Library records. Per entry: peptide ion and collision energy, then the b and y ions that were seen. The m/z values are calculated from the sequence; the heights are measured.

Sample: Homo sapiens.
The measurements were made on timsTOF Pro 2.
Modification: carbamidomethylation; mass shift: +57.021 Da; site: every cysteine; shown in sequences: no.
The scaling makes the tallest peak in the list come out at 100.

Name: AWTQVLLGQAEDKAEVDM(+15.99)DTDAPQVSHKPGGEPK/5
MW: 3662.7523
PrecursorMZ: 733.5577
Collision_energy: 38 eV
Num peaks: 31
425.233 40 y8++
468.749 23 y9++
487.230 27 b4
487.251 44 y5
518.283 87 y10++
582.312 63 y11++
584.304 30 y6
586.298 45 b5
630.838 42 y12++
666.357 54 y13++
699.382 26 b6
712.399 14 y7
723.870 100 y14++
774.394 39 y15++
812.466 13 b7
820.918 54 b15++
831.908 43 y16++
849.458 46 y8
869.488 20 b8
870.452 26 b16++
905.425 47 y17++
936.490 15 y9
1012.473 20 y19++
1035.558 12 y10
1076.994 30 y20++
1112.513 19 y21++
1163.617 43 y11
1176.560 40 y22++
1260.670 36 y12
1298.595 20 y24++
1331.707 22 y13

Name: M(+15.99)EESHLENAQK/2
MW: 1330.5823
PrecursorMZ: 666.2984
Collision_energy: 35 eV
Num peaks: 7
406.128 35 b3
460.251 70 y4
493.160 100 b4
839.437 54 y7
872.345 67 b7
1055.512 66 y9
1057.426 97 b9

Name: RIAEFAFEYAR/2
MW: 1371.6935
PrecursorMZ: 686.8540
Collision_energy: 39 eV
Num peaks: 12
409.219 64 y3
470.272 100 b4
685.330 73 y5
688.378 47 b6
756.367 62 y6
835.446 54 b7
903.436 68 y7
964.489 66 b8
1032.479 62 y8
1103.516 47 y9
1198.589 45 b10
1216.600 57 y10

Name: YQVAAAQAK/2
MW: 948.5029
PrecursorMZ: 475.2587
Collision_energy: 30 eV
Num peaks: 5
292.129 53 b2
488.283 32 y5
559.320 100 y6
658.388 53 y7
786.447 93 y8

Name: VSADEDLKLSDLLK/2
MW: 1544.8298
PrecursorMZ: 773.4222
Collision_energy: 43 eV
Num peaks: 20
260.197 51 y2
373.172 78 b4
373.281 44 y3
488.308 48 y4
502.214 8 b5
575.340 68 y5
617.241 79 b6
688.424 62 y6
730.325 13 b7
816.519 100 y7
858.420 24 b8
929.603 22 y8
971.504 26 b9
1044.630 45 y9
1173.563 24 b11
1173.672 14 y10
1286.647 35 b12
1288.699 30 y11
1359.737 17 y12
1399.731 27 b13

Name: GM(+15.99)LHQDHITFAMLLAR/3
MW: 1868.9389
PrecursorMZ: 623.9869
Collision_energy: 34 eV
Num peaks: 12
359.240 71 y3
583.266 78 b5
598.779 100 b10++
603.365 36 y5
674.402 86 y6
698.293 80 b6
708.377 58 y12++
776.906 57 y13++
821.470 54 y7
833.448 50 y14++
835.352 55 b7
922.518 67 y8